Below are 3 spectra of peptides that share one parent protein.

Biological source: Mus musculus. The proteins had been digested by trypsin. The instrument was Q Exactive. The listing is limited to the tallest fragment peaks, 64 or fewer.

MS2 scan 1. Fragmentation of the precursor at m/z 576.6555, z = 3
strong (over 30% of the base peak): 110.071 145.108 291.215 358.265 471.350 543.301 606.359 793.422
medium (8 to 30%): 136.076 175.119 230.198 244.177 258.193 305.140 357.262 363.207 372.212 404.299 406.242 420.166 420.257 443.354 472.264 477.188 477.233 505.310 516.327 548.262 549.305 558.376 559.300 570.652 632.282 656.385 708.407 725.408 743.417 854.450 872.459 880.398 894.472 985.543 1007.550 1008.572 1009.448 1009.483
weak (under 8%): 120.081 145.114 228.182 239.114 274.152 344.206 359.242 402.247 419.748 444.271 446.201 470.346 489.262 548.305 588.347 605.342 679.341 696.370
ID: [iTRAQ4plex]-AQQALSELHTVDK[iTRAQ4plex]
Match probability: 0.99
Fragment matches:
110.071	immonium H
145.108	intact tag
239.114	internal HT
291.215	y_1+
344.206	b_2+
363.207	y_5-H2O++
372.212	y_5++
406.242	y_2+
419.748	y_6-H2O++
444.271	a_3+
472.264	b_3+
505.310	y_3+
543.301	b_4+
570.652	prec-H2O+++
588.347	y_4-H2O+
606.359	y_4+
656.385	b_5+
725.408	b_6-H2O+
743.417	b_6+
854.450	b_7-H2O+
872.459	b_7+
985.543	b_8+

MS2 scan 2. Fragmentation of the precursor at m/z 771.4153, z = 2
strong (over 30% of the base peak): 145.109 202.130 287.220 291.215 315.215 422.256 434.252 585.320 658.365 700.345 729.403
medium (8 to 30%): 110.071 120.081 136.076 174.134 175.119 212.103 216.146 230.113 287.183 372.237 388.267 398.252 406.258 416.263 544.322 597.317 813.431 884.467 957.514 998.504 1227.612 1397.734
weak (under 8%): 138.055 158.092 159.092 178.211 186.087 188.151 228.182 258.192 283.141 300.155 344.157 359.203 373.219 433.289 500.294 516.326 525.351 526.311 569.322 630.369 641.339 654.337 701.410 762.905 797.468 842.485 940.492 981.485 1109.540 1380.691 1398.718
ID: [iTRAQ4plex]-GITQNALDYMK[iTRAQ4plex]
Match probability: 0.99
Fragment matches:
136.076	immonium Y
145.109	intact tag
158.092	internal NA-CO
174.134	a_1+
186.087	internal NA
202.130	b_1+
212.103	internal TQ-H2O
230.113	internal TQ
287.220	a_2+
291.215	y_1+
300.155	internal ALD
315.215	b_2+
344.157	internal TQN
388.267	a_3+
398.252	b_3-H2O+
416.263	b_3+
422.256	y_2+
516.326	a_4+
526.311	b_4-H2O+
544.322	b_4+
585.320	y_3+
630.369	a_5+
641.339	b_5-NH3+
658.365	b_5+
700.345	y_4+
701.410	a_6+
729.403	b_6+
762.905	prec-NH3++
813.431	y_5+
842.485	b_7+
884.467	y_6+
940.492	b_8-NH3+
957.514	b_8+
981.485	y_7-NH3+
998.504	y_7+
1109.540	y_8-NH3+
1227.612	y_9+

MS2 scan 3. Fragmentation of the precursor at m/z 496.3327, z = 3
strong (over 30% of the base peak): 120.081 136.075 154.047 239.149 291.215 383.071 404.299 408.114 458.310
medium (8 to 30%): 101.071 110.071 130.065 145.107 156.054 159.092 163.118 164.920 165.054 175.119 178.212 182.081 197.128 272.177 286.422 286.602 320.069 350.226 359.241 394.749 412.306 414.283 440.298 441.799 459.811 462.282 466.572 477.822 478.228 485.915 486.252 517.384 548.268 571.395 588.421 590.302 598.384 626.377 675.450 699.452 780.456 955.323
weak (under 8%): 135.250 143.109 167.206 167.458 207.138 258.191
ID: [iTRAQ4plex]-ITVLQLSALLK[iTRAQ4plex]
Match probability: 0.99
Fragment matches:
101.071	immonium Q
258.191	b_1+
291.215	y_1+
359.241	b_2+
404.299	y_2+
440.298	b_3-H2O+
458.310	b_3+
517.384	y_3+
571.395	b_4+
588.421	y_4+
675.450	y_5+
699.452	b_5+

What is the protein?
E3 ubiquitin-protein ligase UBR4 (Ubr4, A2AN08).